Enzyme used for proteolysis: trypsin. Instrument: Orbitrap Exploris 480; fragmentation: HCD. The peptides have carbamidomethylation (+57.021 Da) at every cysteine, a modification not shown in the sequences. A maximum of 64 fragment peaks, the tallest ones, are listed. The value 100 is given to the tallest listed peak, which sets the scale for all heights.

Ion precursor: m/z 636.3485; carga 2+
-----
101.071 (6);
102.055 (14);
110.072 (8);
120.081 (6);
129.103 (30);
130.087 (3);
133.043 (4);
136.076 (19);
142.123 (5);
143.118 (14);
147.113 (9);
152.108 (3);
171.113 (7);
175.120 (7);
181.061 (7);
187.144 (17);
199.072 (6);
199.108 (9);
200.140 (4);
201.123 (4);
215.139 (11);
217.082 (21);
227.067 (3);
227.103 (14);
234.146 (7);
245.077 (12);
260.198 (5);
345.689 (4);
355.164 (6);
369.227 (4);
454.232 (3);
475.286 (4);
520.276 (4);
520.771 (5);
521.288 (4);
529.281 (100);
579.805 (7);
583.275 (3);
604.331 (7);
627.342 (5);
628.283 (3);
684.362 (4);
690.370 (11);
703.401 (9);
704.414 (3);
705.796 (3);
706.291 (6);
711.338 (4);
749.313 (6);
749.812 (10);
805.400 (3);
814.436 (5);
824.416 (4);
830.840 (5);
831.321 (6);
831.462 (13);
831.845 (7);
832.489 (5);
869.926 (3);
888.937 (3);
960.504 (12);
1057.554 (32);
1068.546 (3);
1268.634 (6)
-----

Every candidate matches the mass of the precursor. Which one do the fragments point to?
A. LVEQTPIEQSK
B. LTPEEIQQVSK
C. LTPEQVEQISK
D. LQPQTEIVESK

The answer is LTPEQVEQISK, option C. Matched b and y ions: 4 for A, 8 for B, 11 for C and 3 for D.

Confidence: 0.99
Peaks accounted for:
- y1, 147.113
- y2, 234.146
- y4, 475.286
- y5, 604.331
- y6, 703.401
- y7, 831.462
- y8, 960.504
- y9, 1057.554
- y9(2+), 529.281
- y10(2+), 579.805
- b2, 215.139
- y1-H2O, 129.103
- y1-NH3, 130.087
- y7-NH3, 814.436
- y9-H2O(2+), 520.276
- y9-NH3(2+), 520.771
- a2, 187.144
- p-H2O(2+), 627.342
- internal TP-CO, 171.113
- internal TP, 199.108
- internal IS, 201.123
- internal PE, 227.103
- internal PEQ, 355.164
- internal PEQV, 454.232
- internal PEQVE, 583.275
- imm. Q, 101.071
- imm. E, 102.055